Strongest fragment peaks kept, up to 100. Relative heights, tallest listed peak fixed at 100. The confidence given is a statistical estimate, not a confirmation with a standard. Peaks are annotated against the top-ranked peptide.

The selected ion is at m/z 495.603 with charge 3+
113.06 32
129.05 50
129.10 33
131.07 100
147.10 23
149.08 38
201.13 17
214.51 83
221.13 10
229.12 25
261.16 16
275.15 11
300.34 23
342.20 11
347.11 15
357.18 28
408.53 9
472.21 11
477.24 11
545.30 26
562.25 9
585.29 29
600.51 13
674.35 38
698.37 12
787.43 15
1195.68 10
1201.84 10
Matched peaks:
- y2 +NK, 261.16
- y5 +NGL, 545.30
- y6 +E, 674.35
- y7 +I, 787.43
- b2 +ID, 229.12
- b3 +L, 342.20
- b6 +GAD, 585.29
- b7 +I, 698.37
- y1-H2O, 129.10
- a2, 201.13
- internal-IEN, 357.18
What it could be: {"IDLGADIIENGLNK": "99%"}
Backbone bonds with an ion: 7 of 13; Protein match: Lysine-rich membrane-associated PHISTb protein (PF3D7_0532400, Q8I3F0); Position in protein: 234-247; Precursor neutral mass: 1483.787 Da

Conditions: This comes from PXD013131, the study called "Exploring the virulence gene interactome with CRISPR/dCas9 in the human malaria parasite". Sample species: Plasmodium falciparum 3D7. Recorded for this sample: strain: 3D7. Proteins were subjected to digestion with trypsin. Acquisition details: instrument Q Exactive HF-X, fragmentation HCD.